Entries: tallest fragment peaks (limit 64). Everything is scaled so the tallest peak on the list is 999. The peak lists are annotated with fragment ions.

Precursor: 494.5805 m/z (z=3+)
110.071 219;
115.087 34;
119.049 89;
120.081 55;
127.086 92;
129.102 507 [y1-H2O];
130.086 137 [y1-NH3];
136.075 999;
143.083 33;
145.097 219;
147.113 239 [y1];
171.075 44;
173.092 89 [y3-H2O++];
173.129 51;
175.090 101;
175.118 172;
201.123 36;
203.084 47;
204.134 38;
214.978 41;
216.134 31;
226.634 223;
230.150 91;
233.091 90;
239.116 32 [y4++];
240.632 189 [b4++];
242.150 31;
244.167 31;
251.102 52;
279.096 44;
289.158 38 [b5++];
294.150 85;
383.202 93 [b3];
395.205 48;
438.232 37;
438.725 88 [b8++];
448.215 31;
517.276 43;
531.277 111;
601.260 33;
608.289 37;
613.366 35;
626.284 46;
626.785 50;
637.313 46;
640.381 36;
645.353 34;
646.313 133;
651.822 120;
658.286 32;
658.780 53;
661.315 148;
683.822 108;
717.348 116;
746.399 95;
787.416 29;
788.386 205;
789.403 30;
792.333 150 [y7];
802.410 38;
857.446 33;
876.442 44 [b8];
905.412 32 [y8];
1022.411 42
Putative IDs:
* ERPPPIGEENSEK - 99%
Mods: none | Elemental formula: C62H100N18O24 | Calculated mass: 1480.7158 Da | Error: +2.6 ppm | Bonds covered: 7 of 12 | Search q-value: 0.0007 | Measured neutral mass: 1480.720 Da | Order not shown by the fragments: E1-P3, G7-E8, N10-E12

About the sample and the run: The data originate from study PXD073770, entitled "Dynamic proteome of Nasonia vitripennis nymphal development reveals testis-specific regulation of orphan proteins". In terms of species, the sample is from Nasonia vitripennis. Digestion was done with trypsin. Analysis was carried out on Q Exactive HF.